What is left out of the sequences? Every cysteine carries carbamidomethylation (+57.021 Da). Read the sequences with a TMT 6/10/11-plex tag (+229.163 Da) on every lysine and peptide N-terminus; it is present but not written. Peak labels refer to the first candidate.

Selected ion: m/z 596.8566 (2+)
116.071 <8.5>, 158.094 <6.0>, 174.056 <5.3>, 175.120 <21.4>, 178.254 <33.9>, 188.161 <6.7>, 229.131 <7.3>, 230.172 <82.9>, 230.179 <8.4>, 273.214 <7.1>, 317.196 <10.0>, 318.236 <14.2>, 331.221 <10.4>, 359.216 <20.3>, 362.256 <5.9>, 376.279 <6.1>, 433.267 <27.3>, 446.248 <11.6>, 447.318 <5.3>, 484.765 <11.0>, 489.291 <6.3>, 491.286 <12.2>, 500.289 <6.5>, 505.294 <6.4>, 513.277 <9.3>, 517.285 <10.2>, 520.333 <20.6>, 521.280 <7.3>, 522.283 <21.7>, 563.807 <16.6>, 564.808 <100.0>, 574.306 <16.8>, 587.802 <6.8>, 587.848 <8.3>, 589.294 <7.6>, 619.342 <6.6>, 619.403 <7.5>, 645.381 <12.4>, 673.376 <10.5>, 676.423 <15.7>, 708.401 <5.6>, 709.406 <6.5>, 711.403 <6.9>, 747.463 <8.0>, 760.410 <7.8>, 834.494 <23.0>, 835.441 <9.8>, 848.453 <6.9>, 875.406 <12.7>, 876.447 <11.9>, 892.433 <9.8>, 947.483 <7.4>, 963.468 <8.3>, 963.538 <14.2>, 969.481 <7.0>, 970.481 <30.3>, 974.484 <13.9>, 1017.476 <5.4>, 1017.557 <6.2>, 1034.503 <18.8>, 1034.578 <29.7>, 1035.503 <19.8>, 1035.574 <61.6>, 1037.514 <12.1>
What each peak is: 376.28 is y1, 520.33 is y3, 619.40 is y4, 676.42 is y5, 747.46 is y6, 834.49 is y7, 359.22 is b1, 446.25 is b2, 517.29 is b3, 574.31 is b4, 673.38 is b5, 760.41 is b6, 331.22 is a1, 489.29 is a3, 645.38 is a5, 587.85 is precursor-H2O++, 230.17 is whole tag
Leading candidate: ESAGVSGK (0.99)
Monoisotopic mass: 1191.6865 Da | Cleavages seen: 7 of 7 | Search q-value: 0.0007 | Termini: one end was not made by the enzyme

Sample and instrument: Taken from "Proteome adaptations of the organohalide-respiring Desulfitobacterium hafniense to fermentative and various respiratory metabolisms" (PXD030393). Species sampled: Desulfitobacterium hafniense DCB-2. Recorded for this sample: strain: DCB-2; material: cells; extract: OFF-Gel peptide fraction; fraction: 06. Proteins were subjected to digestion with trypsin. The measurements used Orbitrap Fusion Lumos as the mass spectrometer and HCD for fragmentation.